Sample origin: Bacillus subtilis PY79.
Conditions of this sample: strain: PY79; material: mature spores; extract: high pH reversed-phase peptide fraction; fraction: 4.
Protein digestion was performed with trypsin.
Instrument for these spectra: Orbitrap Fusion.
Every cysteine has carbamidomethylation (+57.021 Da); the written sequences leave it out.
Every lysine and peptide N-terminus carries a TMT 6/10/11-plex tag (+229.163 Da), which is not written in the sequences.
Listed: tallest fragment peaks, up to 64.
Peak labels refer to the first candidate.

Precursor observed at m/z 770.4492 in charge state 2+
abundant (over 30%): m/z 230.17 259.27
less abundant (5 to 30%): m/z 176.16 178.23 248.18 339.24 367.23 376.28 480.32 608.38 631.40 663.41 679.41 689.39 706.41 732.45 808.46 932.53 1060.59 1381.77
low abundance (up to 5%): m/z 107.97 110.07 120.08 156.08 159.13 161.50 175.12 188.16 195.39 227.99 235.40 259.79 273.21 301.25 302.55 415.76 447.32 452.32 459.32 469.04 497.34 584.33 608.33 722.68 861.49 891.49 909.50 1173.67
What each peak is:
376.28,y_1 +K
447.32,y_2 +A
631.40,y_4 +PS
732.45,y_5 +T
861.49,y_6 +E
932.53,y_7 +A
1060.59,y_8 +Q
1173.67,y_9 +L
367.23,b_1 +H
480.32,b_2 +L
608.38,b_3 +Q
679.41,b_4 +A
808.46,b_5 +E
909.50,b_6 +T
891.49,b_6-H2O
339.24,a_1
452.32,a_2
110.07,imm(H)
230.17,whole tag
ID: HLQAETPSAK
Match probability: 0.99
PTMs: only the fixed ones; Calculated mass: 1538.8822 Da; Cleavages seen: 8 of 9; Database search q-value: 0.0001; Residues whose order the peaks leave open: P7-S8